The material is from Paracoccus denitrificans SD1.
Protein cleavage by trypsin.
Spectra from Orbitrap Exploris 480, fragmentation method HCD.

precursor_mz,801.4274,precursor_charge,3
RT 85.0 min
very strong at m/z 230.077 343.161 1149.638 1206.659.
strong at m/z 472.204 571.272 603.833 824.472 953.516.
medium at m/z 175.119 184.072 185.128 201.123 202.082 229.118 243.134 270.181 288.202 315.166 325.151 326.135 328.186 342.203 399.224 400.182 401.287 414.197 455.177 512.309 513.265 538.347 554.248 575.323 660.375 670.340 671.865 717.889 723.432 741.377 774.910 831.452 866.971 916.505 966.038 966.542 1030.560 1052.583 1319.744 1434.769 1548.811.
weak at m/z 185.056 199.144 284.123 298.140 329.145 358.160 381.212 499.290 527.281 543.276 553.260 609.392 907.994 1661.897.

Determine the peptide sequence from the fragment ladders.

The neutral mass is 2401.260 Da for the 3+ precursor at m/z 801.4274.

y ladder (C-terminus first), start = water + proton (19.018):
y1 175.119: +156.101 = R
y2 288.202: +113.083 = L/I
y3 401.287: +113.085 = L/I
y4 538.347: +137.060 = H
y6 723.432: +185.085 = a gap (could be A + N, or G + Q, in either order)
y7 824.472: +101.040 = T
y8 953.516: +129.044 = E
y9 1052.583: +99.067 = V
y10 1149.638: +97.055 = P
y11 1206.659: +57.021 = G
y12 1319.744: +113.085 = L/I
y13 1434.769: +115.025 = D
y14 1548.811: +114.042 = N
y15 1661.897: +113.086 = L/I
MH+ exceeds the last y ion by 740.37, corresponding to unidentified residues

Reading from the N-terminal end, the b series starts at a proton (1.007):
b2 230.077: +229.070 = a gap (could be D + N, in either order)
b3 343.161: +113.084 = L/I
b4 472.204: +129.043 = E
b5 571.272: +99.068 = V
b6 670.340: +99.068 = V
b7 741.377: +71.037 = A

That gives (229.070 Da)LEVVALNDLGPVET(185.085 Da)HLLR; these steps do not settle the rest. Any L could be I.

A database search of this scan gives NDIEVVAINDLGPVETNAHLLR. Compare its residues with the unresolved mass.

ND weighs 229.070, for the gap of 229.070.
NA weighs 185.080, for the gap of 185.085.
Calculated mass 2401.260 Da; observed 2401.260 Da.

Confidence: 0.99
Annotation: 175.119 is y1, 185.128 is int. AI, 199.144 is int. VV, 201.123 is int. DI-28, 202.082 is a2, 229.118 is int. DI, 230.077 is b2, 243.134 is int. IE, 270.181 is int. VVA, 288.202 is y2, 315.166 is a3, 325.151 is b3-18, 326.135 is b3-17, 328.186 is int. EVV, 342.203 is int. IEV, 343.161 is b3, 358.160 is int. DIE, 399.224 is int. EVVA, 400.182 is int. NDLG, 401.287 is y3, 414.197 is int. AIND, 455.177 is b4-17, 472.204 is b4, 538.347 is y4, 543.276 is a5, 553.260 is b5-18, 554.248 is b5-17, 571.272 is b5, 575.323 is y10^2, 603.833 is y11^2, 660.375 is y12^2, 670.340 is b6, 717.889 is y13^2, 723.432 is y6, 741.377 is b7, 774.910 is y14^2, 824.472 is y7, 831.452 is y15^2, 866.971 is y16^2, 907.994 is y17-17^2, 916.505 is y17^2, 953.516 is y8, 966.038 is y18^2, 966.542 is y18^2 M+1, 1030.560 is y19^2, 1052.583 is y9, 1149.638 is y10, 1206.659 is y11, 1319.744 is y12, 1434.769 is y13, 1548.811 is y14, 1661.897 is y15